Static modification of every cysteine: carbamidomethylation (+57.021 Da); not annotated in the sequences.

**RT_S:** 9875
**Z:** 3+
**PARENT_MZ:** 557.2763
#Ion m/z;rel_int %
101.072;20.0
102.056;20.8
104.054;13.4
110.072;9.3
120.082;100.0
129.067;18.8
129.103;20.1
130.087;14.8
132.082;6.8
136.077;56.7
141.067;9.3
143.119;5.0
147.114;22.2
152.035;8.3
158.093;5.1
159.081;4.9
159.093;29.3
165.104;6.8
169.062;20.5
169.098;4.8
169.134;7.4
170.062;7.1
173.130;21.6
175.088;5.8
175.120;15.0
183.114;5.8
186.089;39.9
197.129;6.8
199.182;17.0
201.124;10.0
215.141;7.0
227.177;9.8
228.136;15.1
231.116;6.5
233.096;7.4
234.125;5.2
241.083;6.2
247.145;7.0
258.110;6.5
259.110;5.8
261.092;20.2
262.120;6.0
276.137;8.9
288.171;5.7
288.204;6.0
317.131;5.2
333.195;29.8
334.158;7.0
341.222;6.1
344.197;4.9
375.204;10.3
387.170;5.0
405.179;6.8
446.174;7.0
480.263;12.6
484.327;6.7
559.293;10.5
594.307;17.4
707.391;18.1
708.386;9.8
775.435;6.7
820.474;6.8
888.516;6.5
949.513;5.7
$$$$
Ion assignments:
y1 +K: 147.114
y2 +W: 333.195
y3 +F: 480.263
y4 +N: 594.307
y5 +I: 707.391
y6 +L: 820.474
y7 +E: 949.513
b2 +GQ: 186.089
b3 +M: 317.131
b4 +E: 446.174
y1-H2O: 129.103
y1-NH3: 130.087
b2-NH3: 169.062
a2: 158.093
int LI-CO: 199.182
int LI: 227.177
int IN: 228.136
int ME-CO: 233.096
int NF-CO: 234.125
int QE: 258.110
int ME: 261.092
int NF: 262.120
int FQ: 276.137
int FW: 334.158
int LIN: 341.222
int INF: 375.204
int EFQ-H2O: 387.170
int EFQ: 405.179
Imm-Q: 101.072
Imm-E: 102.056
Imm-M: 104.054
Imm-F: 120.082
Imm-W: 159.093
ID: GQMEFQELINFWK
Estimated confidence: 99%
Modified residues: none | Formula: C78H112N18O21S | Precursor error: +6.0 ppm | Matched intensity: 64% | Cleavages seen: 10 of 12 | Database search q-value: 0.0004 | Source protein: Complex 1 LYR protein domain-containing protein (CAALFM_C100700WA, Q5ABD5) | Location: 78-90 | Organism: Candida albicans | Neutral mass: 1668.807 Da | Residues whose order the peaks leave open: G1-Q2, F5-Q6

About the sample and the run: The sample material stems from Candida albicans. The study examines how loss of the main mitochondrial RNA-degrading complex (mtEXO) changes the mitochondrial proteome of Candida albicans. Proteins from mitochondria isolated from mutant and control strains were compared by LC-MS/MS. Recorded for this sample: material: isolated mitochondria; extract: FASP trypsin digest. The sample was digested using trypsin. Fragmentation by HCD; spectra measured on LTQ Orbitrap Elite.